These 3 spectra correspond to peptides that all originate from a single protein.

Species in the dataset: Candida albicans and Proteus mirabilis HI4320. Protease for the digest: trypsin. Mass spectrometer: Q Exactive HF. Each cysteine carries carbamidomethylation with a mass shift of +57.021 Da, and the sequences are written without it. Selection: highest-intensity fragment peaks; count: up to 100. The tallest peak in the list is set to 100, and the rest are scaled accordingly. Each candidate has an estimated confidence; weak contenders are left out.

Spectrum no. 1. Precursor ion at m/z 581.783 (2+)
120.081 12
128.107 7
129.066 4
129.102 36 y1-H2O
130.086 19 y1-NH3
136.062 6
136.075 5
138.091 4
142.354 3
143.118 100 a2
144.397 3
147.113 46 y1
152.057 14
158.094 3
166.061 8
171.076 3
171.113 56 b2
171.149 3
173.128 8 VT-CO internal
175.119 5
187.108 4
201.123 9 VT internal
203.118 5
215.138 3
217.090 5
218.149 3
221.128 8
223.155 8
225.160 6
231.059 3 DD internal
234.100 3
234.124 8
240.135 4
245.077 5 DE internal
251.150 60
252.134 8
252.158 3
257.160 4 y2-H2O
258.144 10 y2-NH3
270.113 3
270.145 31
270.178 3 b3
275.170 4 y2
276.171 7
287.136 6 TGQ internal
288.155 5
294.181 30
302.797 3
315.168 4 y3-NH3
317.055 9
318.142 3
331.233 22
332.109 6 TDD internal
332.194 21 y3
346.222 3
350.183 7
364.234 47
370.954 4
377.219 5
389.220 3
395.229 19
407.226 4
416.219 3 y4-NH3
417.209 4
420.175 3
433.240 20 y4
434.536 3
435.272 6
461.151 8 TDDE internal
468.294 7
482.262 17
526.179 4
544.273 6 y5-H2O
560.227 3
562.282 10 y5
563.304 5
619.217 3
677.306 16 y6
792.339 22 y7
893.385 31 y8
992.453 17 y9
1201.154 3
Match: AVVTDDETGQK (0.99)

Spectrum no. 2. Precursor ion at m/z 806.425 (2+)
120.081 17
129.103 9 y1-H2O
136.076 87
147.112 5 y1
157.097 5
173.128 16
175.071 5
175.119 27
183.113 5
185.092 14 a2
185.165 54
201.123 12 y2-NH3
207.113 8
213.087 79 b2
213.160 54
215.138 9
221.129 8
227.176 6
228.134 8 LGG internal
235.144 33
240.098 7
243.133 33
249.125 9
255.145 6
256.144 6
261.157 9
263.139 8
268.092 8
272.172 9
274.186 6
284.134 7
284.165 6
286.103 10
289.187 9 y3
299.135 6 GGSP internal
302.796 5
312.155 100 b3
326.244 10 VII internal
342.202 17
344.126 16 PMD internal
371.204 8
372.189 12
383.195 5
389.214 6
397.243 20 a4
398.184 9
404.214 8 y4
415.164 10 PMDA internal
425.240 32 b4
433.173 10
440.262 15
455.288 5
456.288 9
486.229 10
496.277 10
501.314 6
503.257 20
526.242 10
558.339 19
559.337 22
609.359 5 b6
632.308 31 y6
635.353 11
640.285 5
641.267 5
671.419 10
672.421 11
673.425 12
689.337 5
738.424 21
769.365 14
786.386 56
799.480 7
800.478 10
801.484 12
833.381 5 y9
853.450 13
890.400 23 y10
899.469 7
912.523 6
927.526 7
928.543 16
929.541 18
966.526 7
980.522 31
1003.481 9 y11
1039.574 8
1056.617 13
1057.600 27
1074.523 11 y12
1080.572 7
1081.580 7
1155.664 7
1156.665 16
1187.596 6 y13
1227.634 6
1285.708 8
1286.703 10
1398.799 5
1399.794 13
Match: PDVIIALGGGSPMDAAK (0.99)

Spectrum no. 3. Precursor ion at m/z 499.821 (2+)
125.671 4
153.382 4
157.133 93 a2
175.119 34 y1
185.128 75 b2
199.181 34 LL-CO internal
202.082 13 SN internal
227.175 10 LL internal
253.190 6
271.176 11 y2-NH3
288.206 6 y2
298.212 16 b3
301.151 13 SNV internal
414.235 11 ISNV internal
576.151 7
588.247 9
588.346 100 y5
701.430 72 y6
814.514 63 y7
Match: ALLISNVIR (0.99)

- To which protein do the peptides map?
  Aldehyde-alcohol dehydrogenase (adhE, B4EXR9, Proteus mirabilis).

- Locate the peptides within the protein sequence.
  PDVIIALGGGSPMDAAK (537-553), AVVTDDETGQK (609-619), ALLISNVIR (742-750).

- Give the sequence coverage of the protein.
  covered=37; length=887 residues; coverage=4%